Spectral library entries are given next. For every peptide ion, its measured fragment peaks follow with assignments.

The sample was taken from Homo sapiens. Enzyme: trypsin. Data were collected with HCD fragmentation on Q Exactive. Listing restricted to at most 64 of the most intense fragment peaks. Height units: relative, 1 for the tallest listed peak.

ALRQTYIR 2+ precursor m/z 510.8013
175.119 = 1.00 y1+
733.398 = 0.62 b6+
819.439 = 0.61 y6-NH3+
680.372 = 0.58 y5+
157.133 = 0.57 a2+
818.487 = 0.52 a7+
846.482 = 0.43 b7+
552.314 = 0.28 y4+
493.282 = 0.22
488.786 = 0.21
353.205 = 0.21
129.102 = 0.20
570.336 = 0.20 b5+
502.288 = 0.20 parent-NH3++
120.081 = 0.19
341.229 = 0.19 b3+
410.227 = 0.18 y6-NH3++
185.128 = 0.18 b2+
705.404 = 0.18 a6+
158.092 = 0.17 y1-NH3+
136.076 = 0.17 Y immonium
115.087 = 0.15
271.176 = 0.14 y2-NH3+
864.493 = 0.13
451.266 = 0.12 y3+
112.087 = 0.12 R-NH3 immonium
689.372 = 0.12
932.530 = 0.11 y7-NH3+
536.250 = 0.10
501.796 = 0.10 parent-H2O++
127.696 = 0.10
663.345 = 0.10 y5-NH3+
253.166 = 0.10
466.768 = 0.10 y7-NH3++
611.256 = 0.09
797.319 = 0.09
418.740 = 0.09 y6++
533.256 = 0.08
288.203 = 0.08 y2+
156.113 = 0.07
662.362 = 0.07 y5-H2O+
187.071 = 0.07
141.066 = 0.07
235.119 = 0.07
116.071 = 0.07
802.417 = 0.07
204.134 = 0.07
159.076 = 0.07
682.293 = 0.07
779.310 = 0.07
147.113 = 0.07
472.249 = 0.06
324.203 = 0.06 b3-NH3+
157.108 = 0.05 y1-H2O+
647.279 = 0.05
101.071 = 0.05 Q immonium
127.702 = 0.05
133.043 = 0.05
110.071 = 0.05
130.086 = 0.04
475.282 = 0.04 y7++
469.288 = 0.04 b4+
344.200 = 0.04
102.055 = 0.04
Posterior probability: 99%

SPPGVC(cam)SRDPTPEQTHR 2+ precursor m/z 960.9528
965.477 = 1.00 y8+
956.422 = 0.91 b9+
952.440 = 0.72 parent-NH3++
175.119 = 0.34 y1+
951.945 = 0.32 parent-H2O++
106.825 = 0.31
106.770 = 0.30
938.937 = 0.23
945.947 = 0.15
1746.780 = 0.14 b16+
541.283 = 0.14 y4+
106.881 = 0.12
930.933 = 0.12
868.908 = 0.11 y15++
919.463 = 0.10
915.442 = 0.10
1380.614 = 0.10 b13+
1719.789 = 0.08 y15-NH3+
943.441 = 0.08
859.408 = 0.08
860.396 = 0.07 y15-NH3++
240.304 = 0.07
767.380 = 0.07 y6+
921.456 = 0.07
157.097 = 0.06 a2+
1014.509 = 0.06
240.230 = 0.05
106.774 = 0.05
1080.505 = 0.05 y9+
240.369 = 0.05
908.921 = 0.05 y16-NH3++
240.353 = 0.04
841.395 = 0.04 b8+
1154.518 = 0.04 b11+
106.830 = 0.04
1062.494 = 0.04 y9-H2O+
917.933 = 0.04 y16++ iso1
884.437 = 0.04
948.453 = 0.04 y8-NH3+
106.267 = 0.04
240.170 = 0.04
438.234 = 0.03 b5+
107.273 = 0.03
185.091 = 0.03 b2+
240.482 = 0.03
947.467 = 0.03 y8-H2O+
1466.634 = 0.03 y12-NH3+
929.931 = 0.03
917.431 = 0.03 y16++
240.245 = 0.03
240.290 = 0.02
105.825 = 0.02
791.366 = 0.02
662.323 = 0.02 y11++
106.808 = 0.02
312.177 = 0.02 y2+
938.420 = 0.02 b9-H2O+
208.620 = 0.01
303.874 = 0.01
882.408 = 0.01
936.941 = 0.01
208.607 = 0.01
852.375 = 0.01
922.439 = 0.01
Posterior probability: 99%

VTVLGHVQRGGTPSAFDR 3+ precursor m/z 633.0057
742.869 = 1.00 y14++
799.411 = 0.88 y15++
848.945 = 0.55 y16++
110.071 = 0.32 H immonium
147.113 = 0.31
175.119 = 0.31 y1+
173.128 = 0.30 a2+
201.123 = 0.29 b2+
673.328 = 0.29
129.102 = 0.28
282.181 = 0.28 b3-H2O+
237.134 = 0.28 int(HV)
899.470 = 0.26 y17++
714.358 = 0.24 y13++
130.086 = 0.23
792.387 = 0.19
645.829 = 0.17 y12++
131.081 = 0.17 int(GT-CO)
183.113 = 0.17 b2-H2O+
166.061 = 0.16
218.150 = 0.15
623.780 = 0.15
159.076 = 0.14 int(GT)
533.277 = 0.13 y15+++
1107.530 = 0.13
599.983 = 0.13 y17+++
692.335 = 0.13 y6+
331.234 = 0.11
934.337 = 0.11
1118.459 = 0.11
905.470 = 0.11
220.108 = 0.10
916.326 = 0.09
596.295 = 0.09 y11++
566.300 = 0.09 y16+++
975.490 = 0.08
691.340 = 0.08
495.916 = 0.07
128.107 = 0.07
907.421 = 0.07 y9+
1020.498 = 0.07
673.391 = 0.07
209.139 = 0.07 int(HV-CO)
790.900 = 0.07 y15-NH3++
476.576 = 0.06
458.198 = 0.06
394.716 = 0.06
677.343 = 0.06
933.337 = 0.06
734.362 = 0.06 y14-NH3++
627.331 = 0.06 parent-NH3+++
129.066 = 0.05
1047.416 = 0.05
300.192 = 0.05 b3+
974.487 = 0.05
1310.630 = 0.05
1029.411 = 0.05
904.457 = 0.05
873.421 = 0.05
102.055 = 0.05
495.582 = 0.05
185.165 = 0.05
981.373 = 0.05
133.043 = 0.05
Posterior probability: 99%